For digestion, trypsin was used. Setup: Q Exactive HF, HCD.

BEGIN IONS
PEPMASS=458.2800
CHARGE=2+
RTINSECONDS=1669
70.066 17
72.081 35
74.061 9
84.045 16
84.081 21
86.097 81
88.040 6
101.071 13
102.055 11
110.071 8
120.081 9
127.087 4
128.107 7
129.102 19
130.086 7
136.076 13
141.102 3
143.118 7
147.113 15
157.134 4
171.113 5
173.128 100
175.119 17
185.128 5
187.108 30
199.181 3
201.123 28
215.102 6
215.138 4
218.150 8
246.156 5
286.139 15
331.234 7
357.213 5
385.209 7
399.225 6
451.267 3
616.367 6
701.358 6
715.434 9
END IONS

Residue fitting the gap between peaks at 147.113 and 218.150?
The residue mass of alanine (A) is 71.037, which matches the gap of 71.037.

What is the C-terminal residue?
It is lysine (K).

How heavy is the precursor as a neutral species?
914.545 Da, i.e. (m/z − 1.00728) × 2.

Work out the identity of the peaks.
147.113  y1
218.150  y2
331.234  y3
616.367  y6
715.434  y7
201.123  b2
129.102  y1-H2O
130.086  y1-NH3
74.061  a1
173.128  a2
143.118  VA-CO internal
157.134  LA-CO internal
171.113  VA internal
185.128  LA internal
187.108  DV-CO internal
215.102  DV internal
286.139  VAD internal
385.209  VVAD internal
399.225  ADVL internal
72.081  imm. V
84.081  imm. K-NH3
86.097  imm. L/I
88.040  imm. D

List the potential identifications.
TVVADVLAK
Confidence in the match: 99%

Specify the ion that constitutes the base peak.
m/z 173.128 = a2; the first 2 residues (TV), charge 1+, minus CO.

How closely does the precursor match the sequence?
Theoretical m/z = 458.2791, thus error = +1.9 ppm.